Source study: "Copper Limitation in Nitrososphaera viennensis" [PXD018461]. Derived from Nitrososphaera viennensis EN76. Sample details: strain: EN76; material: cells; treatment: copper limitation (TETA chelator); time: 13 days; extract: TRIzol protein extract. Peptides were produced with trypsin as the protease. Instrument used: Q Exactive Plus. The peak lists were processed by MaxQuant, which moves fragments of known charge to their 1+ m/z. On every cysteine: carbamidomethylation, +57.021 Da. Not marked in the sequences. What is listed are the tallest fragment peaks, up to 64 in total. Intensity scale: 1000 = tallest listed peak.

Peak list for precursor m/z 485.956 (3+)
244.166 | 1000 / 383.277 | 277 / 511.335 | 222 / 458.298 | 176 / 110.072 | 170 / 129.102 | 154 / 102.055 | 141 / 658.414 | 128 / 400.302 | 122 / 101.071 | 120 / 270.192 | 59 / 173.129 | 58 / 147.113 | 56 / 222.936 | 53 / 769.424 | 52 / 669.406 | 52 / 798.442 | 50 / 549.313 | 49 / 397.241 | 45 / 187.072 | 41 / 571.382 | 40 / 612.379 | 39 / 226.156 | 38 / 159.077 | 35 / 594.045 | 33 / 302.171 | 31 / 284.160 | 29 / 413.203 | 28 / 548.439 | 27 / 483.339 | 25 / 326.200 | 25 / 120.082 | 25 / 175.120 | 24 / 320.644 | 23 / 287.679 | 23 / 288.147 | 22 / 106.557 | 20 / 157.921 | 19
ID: RLLQTGESITIPK
Reliability: confident, 99%
Chemical formula: C64H114N18O20
Bonds covered: 10 of 12
Source protein: Mannose-6-phosphate isomerase (NVIE_021670, A0A060HTL2)
Location: 62-74
Species: Nitrososphaera viennensis
Order not shown by the fragments: R1-L2, T10-I11
Peaks accounted for: imm. Q 101.071, imm. E 102.055, y1-H2O 129.102, y1 147.113, internal-TG 159.077, internal-GE 187.072, y2-H2O 226.156, y2 244.166, b2 270.192, internal-SIT-H2O 284.160, internal-SIT 302.171, b6-H2O²⁺ 326.200, b3 383.277, y4 458.298, a4 483.339, b4 511.335, y5 571.382, b5 612.379, y6 658.414, b6 669.406, b7 798.442